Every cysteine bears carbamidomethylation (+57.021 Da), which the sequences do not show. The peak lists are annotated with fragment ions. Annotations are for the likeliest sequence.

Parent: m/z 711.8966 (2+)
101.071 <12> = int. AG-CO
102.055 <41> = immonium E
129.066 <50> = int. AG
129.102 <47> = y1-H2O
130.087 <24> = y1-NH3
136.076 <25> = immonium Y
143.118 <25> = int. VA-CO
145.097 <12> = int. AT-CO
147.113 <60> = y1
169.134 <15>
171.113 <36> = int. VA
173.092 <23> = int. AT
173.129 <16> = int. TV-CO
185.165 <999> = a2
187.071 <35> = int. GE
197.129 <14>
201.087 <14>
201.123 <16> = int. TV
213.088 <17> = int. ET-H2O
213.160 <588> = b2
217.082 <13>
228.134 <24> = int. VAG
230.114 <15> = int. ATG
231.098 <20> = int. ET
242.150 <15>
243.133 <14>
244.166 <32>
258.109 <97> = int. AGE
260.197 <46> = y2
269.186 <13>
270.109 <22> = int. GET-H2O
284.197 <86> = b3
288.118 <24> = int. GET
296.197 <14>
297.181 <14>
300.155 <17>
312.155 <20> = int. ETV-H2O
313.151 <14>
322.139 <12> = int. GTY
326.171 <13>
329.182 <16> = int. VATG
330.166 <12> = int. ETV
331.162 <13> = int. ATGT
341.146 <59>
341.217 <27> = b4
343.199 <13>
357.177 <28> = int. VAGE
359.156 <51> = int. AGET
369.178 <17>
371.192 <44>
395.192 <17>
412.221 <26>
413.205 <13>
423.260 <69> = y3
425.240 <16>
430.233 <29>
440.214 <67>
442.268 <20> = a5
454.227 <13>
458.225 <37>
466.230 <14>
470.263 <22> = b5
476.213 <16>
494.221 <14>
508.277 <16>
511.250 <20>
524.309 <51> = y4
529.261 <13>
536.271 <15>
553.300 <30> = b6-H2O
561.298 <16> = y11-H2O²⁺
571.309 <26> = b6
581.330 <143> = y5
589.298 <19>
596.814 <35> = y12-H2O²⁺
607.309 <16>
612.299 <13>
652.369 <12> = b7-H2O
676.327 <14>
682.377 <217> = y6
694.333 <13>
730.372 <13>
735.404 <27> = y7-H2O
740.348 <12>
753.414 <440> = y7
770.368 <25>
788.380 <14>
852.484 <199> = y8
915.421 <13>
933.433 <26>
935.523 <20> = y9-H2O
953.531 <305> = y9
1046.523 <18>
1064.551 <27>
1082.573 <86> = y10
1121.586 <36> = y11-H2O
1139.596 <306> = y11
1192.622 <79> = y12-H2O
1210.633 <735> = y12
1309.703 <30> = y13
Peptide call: LVAGETVATGTYLK
Probability: 99%
Calculated mass: 1421.7766 Da
Precursor error: +1.4 ppm
From protein: RE13370p (Dmel\CG11370, Q9VNS3)
Specificity: one end was not made by the enzyme
Order not shown by the fragments: none

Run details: The sample originates from Drosophila melanogaster. Sample details: material: third instar larvae; genotype: mef2-Gal4 > UAS-Nep4A::roGFP (muscle overexpression of GFP-tagged Nep4); treatment: bait: Nep4A::roGFP; extract: anti-GFP pull-down, on-bead tryptic digest. Protease used: trypsin. The instrument used was Q Exactive.